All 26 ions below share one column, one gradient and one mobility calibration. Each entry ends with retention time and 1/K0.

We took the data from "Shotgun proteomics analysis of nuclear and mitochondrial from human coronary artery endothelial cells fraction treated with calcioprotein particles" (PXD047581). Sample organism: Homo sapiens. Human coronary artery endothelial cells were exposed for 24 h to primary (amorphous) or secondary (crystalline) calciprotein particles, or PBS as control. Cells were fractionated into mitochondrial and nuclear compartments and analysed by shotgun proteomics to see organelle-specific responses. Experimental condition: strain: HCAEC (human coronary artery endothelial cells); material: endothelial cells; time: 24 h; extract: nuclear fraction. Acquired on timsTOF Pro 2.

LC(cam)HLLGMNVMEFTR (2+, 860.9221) RT 39.5 min; 1/K0 = 1.087
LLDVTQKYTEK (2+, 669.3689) RT 16.6 min; 1/K0 = 1.017
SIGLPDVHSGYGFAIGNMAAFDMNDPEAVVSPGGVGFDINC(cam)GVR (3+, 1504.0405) RT 51.6 min; 1/K0 = 1.229
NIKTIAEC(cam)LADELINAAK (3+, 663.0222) RT 51.2 min; 1/K0 = 0.940
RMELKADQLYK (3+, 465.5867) RT 14.6 min; 1/K0 = 0.767
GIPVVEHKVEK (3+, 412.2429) RT 9.8 min; 1/K0 = 0.720
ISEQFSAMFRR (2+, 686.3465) RT 25.3 min; 1/K0 = 0.981
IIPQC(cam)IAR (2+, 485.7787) RT 16.4 min; 1/K0 = 0.817
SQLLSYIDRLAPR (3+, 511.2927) RT 39.1 min; 1/K0 = 0.804
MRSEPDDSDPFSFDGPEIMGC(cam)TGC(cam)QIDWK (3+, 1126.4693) RT 45.3 min; 1/K0 = 1.043
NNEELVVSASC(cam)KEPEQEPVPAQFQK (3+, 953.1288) RT 27.3 min; 1/K0 = 0.990
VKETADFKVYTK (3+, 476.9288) RT 11.9 min; 1/K0 = 0.804
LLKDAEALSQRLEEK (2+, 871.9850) RT 22.8 min; 1/K0 = 1.164
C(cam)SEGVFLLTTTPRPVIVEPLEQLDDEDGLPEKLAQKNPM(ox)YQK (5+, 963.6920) RT 47.9 min; 1/K0 = 1.105
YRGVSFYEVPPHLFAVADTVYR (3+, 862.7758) RT 44.3 min; 1/K0 = 0.970
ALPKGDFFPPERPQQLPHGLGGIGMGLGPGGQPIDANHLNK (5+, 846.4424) RT 40.5 min; 1/K0 = 1.096
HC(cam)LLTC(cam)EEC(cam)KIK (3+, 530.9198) RT 12.1 min; 1/K0 = 0.836
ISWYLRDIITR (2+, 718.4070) RT 38.6 min; 1/K0 = 1.006
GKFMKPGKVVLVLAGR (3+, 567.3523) RT 21.5 min; 1/K0 = 0.891
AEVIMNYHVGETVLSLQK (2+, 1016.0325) RT 37.1 min; 1/K0 = 1.203
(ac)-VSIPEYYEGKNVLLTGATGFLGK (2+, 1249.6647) RT 51.0 min; 1/K0 = 1.400
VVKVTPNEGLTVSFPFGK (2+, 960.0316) RT 39.5 min; 1/K0 = 1.182
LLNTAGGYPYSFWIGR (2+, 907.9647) RT 45.7 min; 1/K0 = 1.103
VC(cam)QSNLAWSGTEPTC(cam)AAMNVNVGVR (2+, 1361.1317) RT 37.2 min; 1/K0 = 1.344
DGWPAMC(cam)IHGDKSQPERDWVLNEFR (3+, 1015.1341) RT 39.7 min; 1/K0 = 1.058
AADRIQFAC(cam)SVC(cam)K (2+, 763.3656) RT 16.4 min; 1/K0 = 1.010